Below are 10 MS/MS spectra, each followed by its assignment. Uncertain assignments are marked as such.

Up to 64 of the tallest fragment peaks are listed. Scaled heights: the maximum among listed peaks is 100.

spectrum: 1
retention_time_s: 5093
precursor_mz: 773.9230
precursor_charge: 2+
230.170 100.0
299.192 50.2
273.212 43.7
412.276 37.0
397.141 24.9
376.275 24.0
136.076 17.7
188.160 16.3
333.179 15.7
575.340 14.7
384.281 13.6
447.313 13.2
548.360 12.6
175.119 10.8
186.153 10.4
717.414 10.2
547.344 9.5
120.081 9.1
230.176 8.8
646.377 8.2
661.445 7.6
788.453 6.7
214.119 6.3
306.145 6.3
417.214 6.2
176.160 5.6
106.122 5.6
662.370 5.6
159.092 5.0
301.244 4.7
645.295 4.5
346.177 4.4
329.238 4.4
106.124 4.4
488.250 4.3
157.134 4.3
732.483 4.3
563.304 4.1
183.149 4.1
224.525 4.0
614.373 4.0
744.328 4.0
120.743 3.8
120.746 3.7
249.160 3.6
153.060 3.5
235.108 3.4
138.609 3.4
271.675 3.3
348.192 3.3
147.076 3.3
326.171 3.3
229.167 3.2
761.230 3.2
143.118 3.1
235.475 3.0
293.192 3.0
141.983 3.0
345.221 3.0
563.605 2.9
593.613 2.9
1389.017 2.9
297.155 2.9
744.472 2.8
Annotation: none made
Peptide matches: unassigned

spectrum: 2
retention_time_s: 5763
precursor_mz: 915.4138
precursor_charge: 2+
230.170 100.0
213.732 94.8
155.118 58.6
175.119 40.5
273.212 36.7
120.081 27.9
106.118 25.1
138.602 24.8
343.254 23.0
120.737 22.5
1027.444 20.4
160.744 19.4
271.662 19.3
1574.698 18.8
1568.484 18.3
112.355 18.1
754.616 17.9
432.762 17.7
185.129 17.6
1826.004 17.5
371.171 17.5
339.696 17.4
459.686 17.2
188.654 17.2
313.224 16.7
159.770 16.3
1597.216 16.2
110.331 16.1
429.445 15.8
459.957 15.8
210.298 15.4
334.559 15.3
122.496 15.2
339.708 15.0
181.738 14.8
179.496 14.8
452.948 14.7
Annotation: none made
Peptide matches: no reliable match

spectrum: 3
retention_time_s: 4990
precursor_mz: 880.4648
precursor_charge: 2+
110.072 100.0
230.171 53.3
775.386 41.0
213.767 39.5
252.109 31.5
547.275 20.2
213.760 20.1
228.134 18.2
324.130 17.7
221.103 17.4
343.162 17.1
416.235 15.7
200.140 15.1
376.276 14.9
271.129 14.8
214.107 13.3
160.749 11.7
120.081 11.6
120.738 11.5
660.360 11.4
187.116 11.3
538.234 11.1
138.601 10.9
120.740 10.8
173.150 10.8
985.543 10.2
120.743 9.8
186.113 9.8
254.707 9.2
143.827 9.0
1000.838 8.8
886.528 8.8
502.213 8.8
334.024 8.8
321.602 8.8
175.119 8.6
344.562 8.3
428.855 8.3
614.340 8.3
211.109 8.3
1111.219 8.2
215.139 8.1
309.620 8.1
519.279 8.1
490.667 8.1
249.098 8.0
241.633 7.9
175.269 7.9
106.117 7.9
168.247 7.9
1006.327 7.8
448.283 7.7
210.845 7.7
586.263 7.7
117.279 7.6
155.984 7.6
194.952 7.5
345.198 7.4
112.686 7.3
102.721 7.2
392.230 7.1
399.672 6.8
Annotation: {"175.119": "y1+", "985.543": "y8+", "416.235": "b2+", "547.275": "b3+", "660.360": "b4+", "775.386": "b5+", "519.279": "a3+", "230.171": "cleaved tag"}
Peptide matches:
- (tmt)-EGMLDINLENLNR [70%]

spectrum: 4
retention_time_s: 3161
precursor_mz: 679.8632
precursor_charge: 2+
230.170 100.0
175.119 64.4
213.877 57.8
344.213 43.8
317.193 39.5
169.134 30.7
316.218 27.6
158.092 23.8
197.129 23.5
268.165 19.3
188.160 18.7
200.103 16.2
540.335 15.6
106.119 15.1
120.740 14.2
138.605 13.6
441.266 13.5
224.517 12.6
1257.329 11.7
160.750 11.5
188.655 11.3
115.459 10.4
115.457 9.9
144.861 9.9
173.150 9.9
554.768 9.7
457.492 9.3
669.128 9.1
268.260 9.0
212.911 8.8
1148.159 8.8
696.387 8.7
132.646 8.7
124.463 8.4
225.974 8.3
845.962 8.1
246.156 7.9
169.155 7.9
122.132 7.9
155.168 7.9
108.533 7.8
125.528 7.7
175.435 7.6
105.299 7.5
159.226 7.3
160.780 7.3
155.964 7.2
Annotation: {"175.119": "y1+", "246.156": "y2+", "317.193": "y3+", "344.213": "b1+", "441.266": "b2+", "540.335": "b3+", "158.092": "y1-NH3+", "316.218": "a1+", "268.165": "internal PVA", "230.170": "cleaved tag"}
Peptide matches:
- (tmt)-NPVAQSTDAAR [65%]

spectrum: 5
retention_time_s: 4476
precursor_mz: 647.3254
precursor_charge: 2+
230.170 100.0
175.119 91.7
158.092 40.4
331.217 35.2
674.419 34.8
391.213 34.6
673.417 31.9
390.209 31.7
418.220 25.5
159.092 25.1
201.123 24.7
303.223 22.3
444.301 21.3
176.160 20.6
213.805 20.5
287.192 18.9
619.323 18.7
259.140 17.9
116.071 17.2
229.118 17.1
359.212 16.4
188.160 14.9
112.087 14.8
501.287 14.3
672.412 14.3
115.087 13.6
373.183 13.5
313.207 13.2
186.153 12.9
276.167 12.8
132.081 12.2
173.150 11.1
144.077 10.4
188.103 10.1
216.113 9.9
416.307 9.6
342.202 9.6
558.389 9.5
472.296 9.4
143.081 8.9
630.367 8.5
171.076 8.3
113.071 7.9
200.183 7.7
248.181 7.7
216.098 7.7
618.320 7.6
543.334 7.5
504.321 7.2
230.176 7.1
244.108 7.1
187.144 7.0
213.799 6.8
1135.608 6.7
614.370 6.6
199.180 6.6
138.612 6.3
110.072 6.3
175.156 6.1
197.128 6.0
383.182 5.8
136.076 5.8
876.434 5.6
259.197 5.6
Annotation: {"175.119": "y1+", "418.220": "y3+", "359.212": "b1+", "472.296": "b2+", "543.334": "b3+", "630.367": "b4+", "876.434": "b6+", "158.092": "y1-NH3+", "331.217": "a1+", "444.301": "a2+", "112.087": "immonium R-NH3", "159.092": "immonium W", "230.170": "cleaved tag"}
Peptide matches:
- (tmt)-EIASMDGWR [75%]

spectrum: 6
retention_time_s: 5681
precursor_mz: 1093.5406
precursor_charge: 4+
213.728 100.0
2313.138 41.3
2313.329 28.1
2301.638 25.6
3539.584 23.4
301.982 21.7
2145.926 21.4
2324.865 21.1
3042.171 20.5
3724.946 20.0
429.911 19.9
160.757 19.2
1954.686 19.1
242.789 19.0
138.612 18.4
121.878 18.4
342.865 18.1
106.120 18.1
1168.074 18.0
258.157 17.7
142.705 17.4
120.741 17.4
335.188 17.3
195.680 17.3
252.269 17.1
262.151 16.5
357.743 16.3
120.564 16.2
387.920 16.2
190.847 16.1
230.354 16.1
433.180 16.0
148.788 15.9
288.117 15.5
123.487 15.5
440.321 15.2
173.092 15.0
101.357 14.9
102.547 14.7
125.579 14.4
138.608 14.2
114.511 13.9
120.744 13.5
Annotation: none made
Peptide matches: unknown

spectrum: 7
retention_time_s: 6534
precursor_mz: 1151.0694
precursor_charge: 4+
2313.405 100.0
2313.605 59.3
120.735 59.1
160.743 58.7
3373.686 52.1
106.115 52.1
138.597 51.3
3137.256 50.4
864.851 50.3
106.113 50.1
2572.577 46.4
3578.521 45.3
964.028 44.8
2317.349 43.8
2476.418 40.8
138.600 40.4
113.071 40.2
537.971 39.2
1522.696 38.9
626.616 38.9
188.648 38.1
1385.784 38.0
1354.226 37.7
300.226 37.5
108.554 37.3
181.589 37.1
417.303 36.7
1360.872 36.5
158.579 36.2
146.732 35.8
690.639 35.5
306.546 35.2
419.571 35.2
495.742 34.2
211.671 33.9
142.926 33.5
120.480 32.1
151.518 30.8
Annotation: none made
Peptide matches: none found

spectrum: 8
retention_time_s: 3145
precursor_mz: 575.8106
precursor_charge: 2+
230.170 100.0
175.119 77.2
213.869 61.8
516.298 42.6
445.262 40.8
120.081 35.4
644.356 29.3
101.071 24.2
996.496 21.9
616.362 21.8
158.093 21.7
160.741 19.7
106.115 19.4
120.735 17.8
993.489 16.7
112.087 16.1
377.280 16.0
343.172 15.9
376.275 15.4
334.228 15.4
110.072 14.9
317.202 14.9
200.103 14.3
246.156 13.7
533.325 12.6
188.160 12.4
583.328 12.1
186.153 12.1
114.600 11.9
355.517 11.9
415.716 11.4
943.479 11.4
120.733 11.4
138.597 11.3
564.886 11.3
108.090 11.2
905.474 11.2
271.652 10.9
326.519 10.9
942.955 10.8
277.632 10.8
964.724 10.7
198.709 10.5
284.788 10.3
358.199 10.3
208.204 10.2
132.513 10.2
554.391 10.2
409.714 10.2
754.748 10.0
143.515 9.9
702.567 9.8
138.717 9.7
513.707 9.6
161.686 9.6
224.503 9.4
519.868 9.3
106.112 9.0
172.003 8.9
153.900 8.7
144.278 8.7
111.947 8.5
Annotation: {"175.119": "y1+", "246.156": "y2+", "317.202": "b1+", "445.262": "b2+", "516.298": "b3+", "644.356": "b4+", "905.474": "b6+", "158.093": "y1-NH3+", "343.172": "y3-NH3+", "616.362": "a4+", "101.071": "immonium Q", "112.087": "immonium R-NH3", "120.081": "immonium F", "230.170": "cleaved tag"}
Peptide matches:
- (tmt)-SQAQFNAR [85%]
Mods: a TMT 6/10/11-plex tag on the N-terminus; Calculated monoisotopic mass: 1149.6094 Da; Intensity explained: 43%; Backbone bonds with an ion: 6 of 7; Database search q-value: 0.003; Protein match: Histone-lysine N-methyltransferase ash1 (ash1, Q9VW15)

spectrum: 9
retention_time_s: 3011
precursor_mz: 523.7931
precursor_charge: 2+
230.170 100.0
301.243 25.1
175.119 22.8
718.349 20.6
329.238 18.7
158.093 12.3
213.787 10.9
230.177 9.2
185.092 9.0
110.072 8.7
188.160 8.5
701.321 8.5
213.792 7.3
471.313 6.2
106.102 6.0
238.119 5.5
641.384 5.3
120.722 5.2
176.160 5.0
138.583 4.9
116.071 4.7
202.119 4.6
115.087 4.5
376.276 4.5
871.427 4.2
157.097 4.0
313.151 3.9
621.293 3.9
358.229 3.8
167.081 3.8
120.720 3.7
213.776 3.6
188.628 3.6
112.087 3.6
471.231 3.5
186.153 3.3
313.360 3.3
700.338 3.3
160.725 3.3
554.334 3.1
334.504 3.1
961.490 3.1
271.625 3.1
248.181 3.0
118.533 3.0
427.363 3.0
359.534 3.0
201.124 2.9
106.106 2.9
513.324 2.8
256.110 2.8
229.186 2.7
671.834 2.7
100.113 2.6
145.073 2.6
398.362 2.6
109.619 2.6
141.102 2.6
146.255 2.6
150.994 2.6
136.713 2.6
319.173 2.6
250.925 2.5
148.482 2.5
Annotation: {"175.119": "y1+", "319.173": "y3+", "621.293": "y7+", "718.349": "y8+", "329.238": "b1+", "513.324": "b3+", "641.384": "b5+", "158.093": "y1-NH3+", "700.338": "y8-H2O+", "701.321": "y8-NH3+", "301.243": "a1+", "313.151": "internal PSAG", "112.087": "immonium R-NH3", "230.170": "cleaved tag"}
Peptide matches:
- (tmt)-VPSAGSGSR [85%]
Mods: a TMT 6/10/11-plex tag on the N-terminus; Calculated monoisotopic mass: 1045.5719 Da; Intensity explained: 53%; Backbone bonds with an ion: 6 of 8; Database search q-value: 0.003; Protein match: PHD finger protein 12 (PF1, Q9W410)

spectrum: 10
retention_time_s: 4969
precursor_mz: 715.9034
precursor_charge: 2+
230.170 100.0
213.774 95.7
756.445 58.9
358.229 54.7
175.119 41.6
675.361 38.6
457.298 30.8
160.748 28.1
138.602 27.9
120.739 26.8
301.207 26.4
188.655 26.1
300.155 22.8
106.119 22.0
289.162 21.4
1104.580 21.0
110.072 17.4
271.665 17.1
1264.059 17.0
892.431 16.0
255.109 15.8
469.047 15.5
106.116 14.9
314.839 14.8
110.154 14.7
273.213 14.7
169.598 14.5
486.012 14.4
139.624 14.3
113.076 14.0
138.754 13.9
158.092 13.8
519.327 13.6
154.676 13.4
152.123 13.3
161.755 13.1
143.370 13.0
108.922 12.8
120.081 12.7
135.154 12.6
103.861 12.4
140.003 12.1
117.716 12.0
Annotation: {"175.119": "y1+", "289.162": "y2+", "675.361": "y5+", "358.229": "b1+", "457.298": "b2+", "756.445": "b5+", "158.092": "y1-NH3+", "300.155": "internal IAD", "230.170": "cleaved tag"}
Peptide matches:
- (tmt)-QVIADLLC(cam)NR [75%]

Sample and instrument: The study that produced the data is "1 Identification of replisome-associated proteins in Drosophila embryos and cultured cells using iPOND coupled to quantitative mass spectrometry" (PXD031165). Sample organism: Drosophila melanogaster. EdU pulse (about 10 min) or thymidine chase (30 min), formaldehyde fixation, click biotinylation, streptavidin capture; trypsin digestion, TMT10plex labelling, MudPIT LC-MS/MS on Exploris 480 (embryos) or Q Exactive HF (S2 cells), Proteome Discoverer search results. Sample details: material: whole embryos; time: 3-5 h after egg laying (post-MZT); extract: iPOND streptavidin pull-down of EdU-labelled nascent chromatin; multiplexed conditions: EdU pulse and thymidine chase replicates. Digestion was done with trypsin. MS/MS fragmentation: HCD.